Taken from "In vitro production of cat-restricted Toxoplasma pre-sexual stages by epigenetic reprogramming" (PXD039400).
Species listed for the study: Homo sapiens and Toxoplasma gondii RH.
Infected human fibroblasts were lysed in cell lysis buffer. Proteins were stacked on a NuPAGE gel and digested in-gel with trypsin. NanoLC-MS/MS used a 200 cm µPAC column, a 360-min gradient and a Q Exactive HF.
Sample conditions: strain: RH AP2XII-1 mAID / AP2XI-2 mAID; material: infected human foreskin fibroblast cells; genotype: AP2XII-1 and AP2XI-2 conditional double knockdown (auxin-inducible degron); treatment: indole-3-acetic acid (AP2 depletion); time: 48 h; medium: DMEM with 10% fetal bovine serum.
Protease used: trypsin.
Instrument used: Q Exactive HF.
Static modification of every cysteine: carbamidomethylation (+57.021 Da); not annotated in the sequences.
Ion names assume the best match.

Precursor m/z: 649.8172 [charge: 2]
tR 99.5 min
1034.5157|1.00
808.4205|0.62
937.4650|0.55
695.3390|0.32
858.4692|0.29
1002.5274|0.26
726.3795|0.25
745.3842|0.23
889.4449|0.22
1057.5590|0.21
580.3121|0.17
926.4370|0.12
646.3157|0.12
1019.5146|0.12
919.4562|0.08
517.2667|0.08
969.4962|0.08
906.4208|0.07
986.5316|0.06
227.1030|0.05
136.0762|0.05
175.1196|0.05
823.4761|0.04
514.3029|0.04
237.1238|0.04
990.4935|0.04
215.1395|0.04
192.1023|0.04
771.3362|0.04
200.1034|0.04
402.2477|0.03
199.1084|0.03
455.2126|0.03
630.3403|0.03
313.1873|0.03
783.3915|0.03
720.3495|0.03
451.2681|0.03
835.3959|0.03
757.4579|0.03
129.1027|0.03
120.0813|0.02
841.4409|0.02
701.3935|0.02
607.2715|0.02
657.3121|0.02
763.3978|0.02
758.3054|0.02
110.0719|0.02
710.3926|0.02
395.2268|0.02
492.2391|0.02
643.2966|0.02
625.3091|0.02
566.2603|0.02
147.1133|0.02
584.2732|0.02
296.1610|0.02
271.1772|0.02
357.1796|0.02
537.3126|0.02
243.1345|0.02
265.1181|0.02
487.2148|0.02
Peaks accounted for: 175.1196 is y1 +R | 451.2681 is y3 +LY | 580.3121 is y4 +E | 695.3390 is y5 +D | 808.4205 is y6 +I | 937.4650 is y7 +E | 1034.5157 is y8 +P | 265.1181 is b2 +YT | 919.4562 is y7-H2O | 237.1238 is a2 | 199.1084 is int. TP | 215.1395 is int. EI-CO | 227.1030 is int. PE | 243.1345 is int. EI | 455.2126 is int. PEID | 136.0762 is Y immonium
Best match: YTPEIDELYR (confidence 99%)
Mass error: +0.6 ppm; Share of listed intensity explained: 51%; Taxon: Toxoplasma gondii; Observed mass: 1297.620 Da; Order taken from the database: Y1-T2, L8-Y9